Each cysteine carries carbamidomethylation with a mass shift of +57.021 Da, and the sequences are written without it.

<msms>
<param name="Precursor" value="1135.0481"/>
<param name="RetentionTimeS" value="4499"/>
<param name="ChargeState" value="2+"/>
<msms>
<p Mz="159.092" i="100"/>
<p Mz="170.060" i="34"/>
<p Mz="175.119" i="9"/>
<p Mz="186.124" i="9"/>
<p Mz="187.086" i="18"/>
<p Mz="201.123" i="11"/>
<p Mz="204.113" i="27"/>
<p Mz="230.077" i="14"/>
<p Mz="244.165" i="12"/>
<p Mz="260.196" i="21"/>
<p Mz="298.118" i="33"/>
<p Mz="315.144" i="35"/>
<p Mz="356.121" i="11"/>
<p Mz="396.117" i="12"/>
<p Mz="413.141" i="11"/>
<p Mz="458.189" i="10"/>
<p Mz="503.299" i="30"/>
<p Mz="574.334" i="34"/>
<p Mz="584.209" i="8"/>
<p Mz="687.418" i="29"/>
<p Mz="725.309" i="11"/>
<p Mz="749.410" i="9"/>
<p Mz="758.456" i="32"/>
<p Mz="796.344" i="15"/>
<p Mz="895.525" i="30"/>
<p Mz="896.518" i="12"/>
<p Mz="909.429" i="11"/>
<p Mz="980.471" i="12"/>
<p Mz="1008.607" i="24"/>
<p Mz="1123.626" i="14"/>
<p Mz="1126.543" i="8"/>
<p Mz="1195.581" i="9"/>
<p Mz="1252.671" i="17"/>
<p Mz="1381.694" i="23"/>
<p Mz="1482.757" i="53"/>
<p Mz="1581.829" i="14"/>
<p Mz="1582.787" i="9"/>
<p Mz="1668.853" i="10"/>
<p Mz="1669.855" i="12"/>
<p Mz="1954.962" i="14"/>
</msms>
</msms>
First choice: WQDGNSVTEEDIHALAGWLK
How sure: 99%
Next best: none
PTMs: none | Chemical formula: C101H149N27O33 | Intensity explained: 70% | Backbone bonds with an ion: 14 of 19 | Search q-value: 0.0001 | Species: Escherichia coli | Measured neutral mass: 2268.082 Da | Order not fixed by the main ion series: W1-Q2, D3-N5, G17-W18, L19-K20
Peak identities: immonium W 159.092; internal VT 201.123; y2+ 260.196; b2-NH3+ 298.118; b2+ 315.144; b3-NH3+ 413.141; y4+ 503.299; y5+ 574.334; b5-NH3+ 584.209; y6+ 687.418; y7+ 758.456; y8+ 895.525; y9+ 1008.607; y10+ 1123.626; parent-NH3++ 1126.543; y11+ 1252.671; y12+ 1381.694; y13+ 1482.757; y14+ 1581.829; y15+ 1668.853; y15+ isotope 1669.855; y18+ 1954.962

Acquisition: The sample was obtained from Escherichia coli. The proteins underwent trypsin digestion. MS instrument: Q Exactive | fragmentation: HCD.